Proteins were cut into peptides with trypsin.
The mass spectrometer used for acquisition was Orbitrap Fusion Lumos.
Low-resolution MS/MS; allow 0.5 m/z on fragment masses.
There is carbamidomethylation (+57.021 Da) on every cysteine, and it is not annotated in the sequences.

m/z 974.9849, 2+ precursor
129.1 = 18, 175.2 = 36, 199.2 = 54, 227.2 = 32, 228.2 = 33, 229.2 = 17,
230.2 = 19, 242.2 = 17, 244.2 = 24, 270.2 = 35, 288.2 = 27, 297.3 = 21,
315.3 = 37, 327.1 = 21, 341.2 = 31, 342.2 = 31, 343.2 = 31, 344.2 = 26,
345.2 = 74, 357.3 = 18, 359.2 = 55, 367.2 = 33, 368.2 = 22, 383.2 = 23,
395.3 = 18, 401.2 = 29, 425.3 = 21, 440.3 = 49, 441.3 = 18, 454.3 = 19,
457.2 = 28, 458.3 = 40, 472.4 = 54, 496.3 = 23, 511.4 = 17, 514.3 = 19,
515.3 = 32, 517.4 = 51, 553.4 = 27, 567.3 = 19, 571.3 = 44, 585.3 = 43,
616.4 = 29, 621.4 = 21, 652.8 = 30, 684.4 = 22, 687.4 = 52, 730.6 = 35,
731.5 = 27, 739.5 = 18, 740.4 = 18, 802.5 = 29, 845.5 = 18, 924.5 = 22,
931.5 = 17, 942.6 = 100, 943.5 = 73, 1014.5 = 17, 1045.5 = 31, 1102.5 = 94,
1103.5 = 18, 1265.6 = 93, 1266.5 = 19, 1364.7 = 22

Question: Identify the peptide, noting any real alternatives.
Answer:
1. LIDTAAVYGNEDAVGDAVR | 0.99

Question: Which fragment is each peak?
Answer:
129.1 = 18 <unassigned>, 175.2 = 36 <y1>, 199.2 = 54 <a2>, 227.2 = 32 <b2>, 228.2 = 33 <unassigned>, 229.2 = 17 <unassigned>,
230.2 = 19 <unassigned>, 242.2 = 17 <unassigned>, 244.2 = 24 <unassigned>, 270.2 = 35 <unassigned>, 288.2 = 27 <unassigned>, 297.3 = 21 <unassigned>,
315.3 = 37 <unassigned>, 327.1 = 21 <y3-H2O>, 341.2 = 31 <unassigned>, 342.2 = 31 <unassigned>, 343.2 = 31 <unassigned>, 344.2 = 26 <unassigned>,
345.2 = 74 <y3>, 357.3 = 18 <unassigned>, 359.2 = 55 <unassigned>, 367.2 = 33 <unassigned>, 368.2 = 22 <unassigned>, 383.2 = 23 <unassigned>,
395.3 = 18 <unassigned>, 401.2 = 29 <unassigned>, 425.3 = 21 <b4-H2O>, 440.3 = 49 <unassigned>, 441.3 = 18 <unassigned>, 454.3 = 19 <unassigned>,
457.2 = 28 <y9-H2O++>, 458.3 = 40 <unassigned>, 472.4 = 54 <unassigned>, 496.3 = 23 <b5-H2O>, 511.4 = 17 <unassigned>, 514.3 = 19 <b5>,
515.3 = 32 <unassigned>, 517.4 = 51 <y5>, 553.4 = 27 <unassigned>, 567.3 = 19 <b6-H2O>, 571.3 = 44 <unassigned>, 585.3 = 43 <b6>,
616.4 = 29 <y6>, 621.4 = 21 <unassigned>, 652.8 = 30 <unassigned>, 684.4 = 22 <b7>, 687.4 = 52 <y7>, 730.6 = 35 <unassigned>,
731.5 = 27 <unassigned>, 739.5 = 18 <unassigned>, 740.4 = 18 <unassigned>, 802.5 = 29 <y8>, 845.5 = 18 <unassigned>, 924.5 = 22 <unassigned>,
931.5 = 17 <y9>, 942.6 = 100 <unassigned>, 943.5 = 73 <unassigned>, 1014.5 = 17 <unassigned>, 1045.5 = 31 <y10>, 1102.5 = 94 <y11>,
1103.5 = 18 <y11 M+1>, 1265.6 = 93 <y12>, 1266.5 = 19 <y12 M+1>, 1364.7 = 22 <y13>

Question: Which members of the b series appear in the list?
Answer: b2, b5, b6 and b7.

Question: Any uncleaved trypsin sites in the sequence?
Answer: No, none.

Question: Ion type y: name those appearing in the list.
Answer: y1, y3, y5, y6, y7, y8, y9, y10, y11, y12 and y13.

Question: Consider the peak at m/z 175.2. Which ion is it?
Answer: m/z 175.2 = y1; the last residue (R), charge 1+.